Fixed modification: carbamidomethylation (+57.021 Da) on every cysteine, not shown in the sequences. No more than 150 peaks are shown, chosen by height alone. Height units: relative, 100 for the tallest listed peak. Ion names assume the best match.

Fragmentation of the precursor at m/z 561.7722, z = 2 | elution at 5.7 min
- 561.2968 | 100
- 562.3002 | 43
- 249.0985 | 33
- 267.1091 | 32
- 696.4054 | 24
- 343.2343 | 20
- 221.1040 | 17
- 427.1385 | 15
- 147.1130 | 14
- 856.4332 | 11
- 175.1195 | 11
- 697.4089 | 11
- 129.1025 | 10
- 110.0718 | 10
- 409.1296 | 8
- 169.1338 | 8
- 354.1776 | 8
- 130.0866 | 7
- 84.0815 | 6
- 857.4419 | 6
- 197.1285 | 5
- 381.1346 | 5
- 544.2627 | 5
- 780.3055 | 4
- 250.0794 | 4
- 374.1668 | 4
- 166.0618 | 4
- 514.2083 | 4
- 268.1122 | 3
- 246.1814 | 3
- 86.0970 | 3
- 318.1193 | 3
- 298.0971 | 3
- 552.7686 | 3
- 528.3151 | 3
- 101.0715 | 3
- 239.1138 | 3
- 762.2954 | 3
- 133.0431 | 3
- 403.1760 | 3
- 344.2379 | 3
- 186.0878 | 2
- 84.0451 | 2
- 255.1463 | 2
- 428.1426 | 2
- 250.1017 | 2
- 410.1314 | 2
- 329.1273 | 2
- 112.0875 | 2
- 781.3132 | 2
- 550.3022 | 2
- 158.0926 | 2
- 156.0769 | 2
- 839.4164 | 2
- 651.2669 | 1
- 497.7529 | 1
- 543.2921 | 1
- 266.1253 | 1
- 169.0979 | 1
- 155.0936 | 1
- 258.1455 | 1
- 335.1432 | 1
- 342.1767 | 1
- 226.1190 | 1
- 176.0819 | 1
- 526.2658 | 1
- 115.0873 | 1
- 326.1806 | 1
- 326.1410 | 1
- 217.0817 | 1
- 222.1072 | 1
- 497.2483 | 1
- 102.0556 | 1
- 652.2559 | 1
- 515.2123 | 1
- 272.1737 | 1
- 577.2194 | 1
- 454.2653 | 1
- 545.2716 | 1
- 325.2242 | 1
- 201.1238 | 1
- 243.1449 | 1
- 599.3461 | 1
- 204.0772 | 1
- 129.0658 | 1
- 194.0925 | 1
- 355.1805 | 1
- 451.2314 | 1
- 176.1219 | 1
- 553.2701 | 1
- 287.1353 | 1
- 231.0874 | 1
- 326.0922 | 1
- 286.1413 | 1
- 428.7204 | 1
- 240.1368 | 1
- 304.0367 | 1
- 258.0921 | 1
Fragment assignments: 147.1130 (y1), 246.1814 (y2), 343.2343 (y3), 528.3151 (y5), 599.3461 (y6), 696.4054 (y7), 856.4332 (y8), 428.7204 (y8(2+)), 497.2483 (y9(2+)), 267.1091 (b2), 427.1385 (b3), 652.2559 (b6), 780.3055 (b7), 129.1025 (y1-H2O), 130.0866 (y1-NH3), 325.2242 (y3-H2O), 454.2653 (y4-NH3), 839.4164 (y8-NH3), 249.0985 (b2-H2O), 409.1296 (b3-H2O), 577.2194 (b5-H2O), 762.2954 (b7-H2O), 102.0556 (a1), 239.1138 (a2), 552.7686 (precursor-H2O(2+)), 129.0658 (internal-AG), 158.0926 (internal-GQ-CO), 169.0979 (internal-PA), 169.1338 (internal-PV-CO), 186.0878 (internal-GQ), 197.1285 (internal-PV), 226.1190 (internal-QP), 258.0921 (internal-CP), 298.0971 (internal-HC), 329.1273 (internal-CPA), 354.1776 (internal-PAGQ), 451.2314 (internal-PAGQP), 550.3022 (internal-PAGQPV), 84.0451 (imm. E-H2O), 84.0815 (imm. K-NH3), 101.0715 (imm. Q), 110.0718 (imm. H), 133.0431 (imm. C(cam)), 250.1017 (b2-H2O 13C), 268.1122 (b2 13C), 344.2379 (y3 13C), 355.1805 (internal-PAGQ 13C), 410.1314 (b3-H2O 13C), 428.1426 (b3 13C), 553.2701 (precursor-H2O(2+) 13C), 697.4089 (y7 13C), 781.3132 (b7 13C), 857.4419 (y8 13C)
Candidate: EHCPAGQPVK
Confidence in the match: confident, 99%
Mods: only the fixed ones
Molecular formula: C47H75N15O15S
Precursor mass error: +1.0 ppm
Backbone bonds with an ion: 9 of 9
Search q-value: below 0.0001
Organism: Mus musculus
Precursor neutral mass: 1121.530 Da

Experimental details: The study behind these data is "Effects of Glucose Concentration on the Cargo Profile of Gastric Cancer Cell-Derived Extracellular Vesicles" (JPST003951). Sampled organism(s): Mus musculus. Sample details: strain: GAN-KP gastric cancer cells; material: extracellular vesicles from conditioned medium. Protease used: trypsin. Note that the instrument was Q Exactive.